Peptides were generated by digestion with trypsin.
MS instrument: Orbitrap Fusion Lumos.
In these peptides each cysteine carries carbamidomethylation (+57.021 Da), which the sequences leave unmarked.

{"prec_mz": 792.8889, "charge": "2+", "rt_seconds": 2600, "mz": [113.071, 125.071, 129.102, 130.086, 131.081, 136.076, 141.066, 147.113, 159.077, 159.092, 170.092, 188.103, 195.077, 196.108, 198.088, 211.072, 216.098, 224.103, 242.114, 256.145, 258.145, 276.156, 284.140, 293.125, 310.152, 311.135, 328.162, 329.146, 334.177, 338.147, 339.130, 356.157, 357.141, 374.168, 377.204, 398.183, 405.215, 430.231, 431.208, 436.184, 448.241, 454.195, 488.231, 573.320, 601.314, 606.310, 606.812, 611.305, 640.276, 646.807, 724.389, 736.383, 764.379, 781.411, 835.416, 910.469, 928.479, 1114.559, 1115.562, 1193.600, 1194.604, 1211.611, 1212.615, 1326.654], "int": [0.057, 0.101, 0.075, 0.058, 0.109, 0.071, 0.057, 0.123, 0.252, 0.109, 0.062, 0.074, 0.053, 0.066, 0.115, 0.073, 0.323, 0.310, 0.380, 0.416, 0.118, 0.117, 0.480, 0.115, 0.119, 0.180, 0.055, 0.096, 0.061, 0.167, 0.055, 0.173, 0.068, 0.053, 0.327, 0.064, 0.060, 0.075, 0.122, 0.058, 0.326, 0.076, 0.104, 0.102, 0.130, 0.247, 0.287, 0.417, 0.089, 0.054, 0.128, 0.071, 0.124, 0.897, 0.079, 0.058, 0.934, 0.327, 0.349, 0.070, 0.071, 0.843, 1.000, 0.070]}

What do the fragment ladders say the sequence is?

The precursor's neutral mass is 1583.763 Da, given m/z 792.8889 and charge 2+.

y series, read from the C-terminus, starting from water plus a proton (19.018):
y1 147.113: +128.095 = K
y2 276.156: +129.043 = E
y3 377.204: +101.048 = T
y4 448.241: +71.037 = A
y5 611.305: +163.064 = Y
y6 724.389: +113.084 = L/I
y7 781.411: +57.022 = G
y8 928.479: +147.068 = F
y9 1114.559: +186.080 = W
y10 1211.611: +97.052 = P
What is left from the last y ion to MH+: 373.16 = unidentified residues

b ions, from the N-terminus, starting at a proton (1.007):
b2 159.077: +158.070 = possibly A + S, or G + T
b4 374.168: +215.091 = possibly N + T, or Q + S

Partial sequence: [158.070 Da][215.091 Da]PWFGLYATEK. L = Leu or Ile.

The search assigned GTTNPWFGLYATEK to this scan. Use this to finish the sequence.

Gap 158.070 -> GT (158.069)
Gap 215.091 -> TN (215.091)
Peptide mass: 1583.762 Da (calculated).

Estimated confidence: confident, 99%
Matched peaks: 129.102: y(1)-H2O, 130.086: y(1)-NH3, 131.081: a(2), 136.076: imm Y, 141.066: b(2)-H2O, 147.113: y(1), 159.077: b(2), 159.092: imm W, 188.103: internal-TN-CO, 198.088: internal-TN-H2O, 216.098: internal-TN, 242.114: b(3)-H2O, 256.145: internal-PW-CO, 258.145: y(2)-H2O, 276.156: y(2), 284.140: internal-PW, 334.177: internal-GLY, 356.157: b(4)-H2O, 357.141: b(4)-NH3, 374.168: b(4), 377.204: y(3), 398.183: internal-NPW, 405.215: internal-GLYA, 430.231: y(4)-H2O, 431.208: internal-PWF, 448.241: y(4), 454.195: b(5)-NH3, 488.231: internal-PWFG, 601.314: internal-PWFGL, 606.310: y(10)^2, 606.812: y(10)^2 13C, 611.305: y(5), 640.276: b(6)-NH3, 724.389: y(6), 764.379: y(13)^2, 781.411: y(7), 910.469: y(8)-H2O, 928.479: y(8), 1114.559: y(9), 1115.562: y(9) 13C, 1193.600: y(10)-H2O, 1194.604: y(10)-H2O 13C, 1211.611: y(10), 1212.615: y(10) 13C